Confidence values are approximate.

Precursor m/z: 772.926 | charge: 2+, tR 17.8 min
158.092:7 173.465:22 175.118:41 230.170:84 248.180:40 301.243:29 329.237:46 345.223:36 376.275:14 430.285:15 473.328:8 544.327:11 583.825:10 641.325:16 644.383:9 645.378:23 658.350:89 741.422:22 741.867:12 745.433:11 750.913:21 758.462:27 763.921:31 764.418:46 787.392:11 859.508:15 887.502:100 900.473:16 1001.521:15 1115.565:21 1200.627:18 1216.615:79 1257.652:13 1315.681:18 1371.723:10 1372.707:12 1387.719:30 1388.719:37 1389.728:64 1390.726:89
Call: [+229.1629]-VTNTLEPSEGLR (confidence 99%)
Mods: a TMT 6/10/11-plex tag on the N-terminus | Molecular formula: C63[13C]4H114N17[15N]O23 | Calculated monoisotopic mass: 1543.8409 Da | Matched intensity: 65% | Taxon: Chaetomium thermophilum | Observed mass: 1543.837 Da | Order not fixed by the main ion series: P7-E9
Explained peaks: 887.502 [b(6)], 658.350 [y(6)], 230.170 [intact tag], 1216.615 [y(11)], 764.418 [prec-NH3 2+], 329.237 [b(1)], 175.118 [y(1)], 345.223 [y(3)], 763.921 [prec-H2O 2+], 301.243 [a(1)], 758.462 [b(5)], 645.378 [b(4)], 1115.565 [y(10)], 1200.627 [b(9)], 900.473 [y(8)], 641.325 [y(6)-NH3], 430.285 [b(2)], 1001.521 [y(9)], 859.508 [a(6)], 1257.652 [b(10)], 787.392 [y(7)], 544.327 [b(3)], 158.092 [y(1)-NH3]

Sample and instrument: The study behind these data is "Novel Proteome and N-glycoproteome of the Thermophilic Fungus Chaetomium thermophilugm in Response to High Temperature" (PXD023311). This sample is of Thermochaetoides thermophila origin. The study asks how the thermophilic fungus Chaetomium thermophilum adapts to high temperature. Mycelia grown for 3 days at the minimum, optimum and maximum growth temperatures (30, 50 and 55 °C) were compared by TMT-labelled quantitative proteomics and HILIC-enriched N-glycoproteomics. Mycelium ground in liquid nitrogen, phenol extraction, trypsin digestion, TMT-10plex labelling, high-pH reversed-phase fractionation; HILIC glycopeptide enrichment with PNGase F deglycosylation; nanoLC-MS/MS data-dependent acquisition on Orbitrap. Experimental condition: strain: CGMCC 3.17990; material: mycelium; medium: CCM medium; time: 3 days growth; temperature: 30, 50 and 55 °C mixed in one TMT set; fraction: 12. Proteolysis: trypsin. Instrument and fragmentation method: Q Exactive Plus, HCD.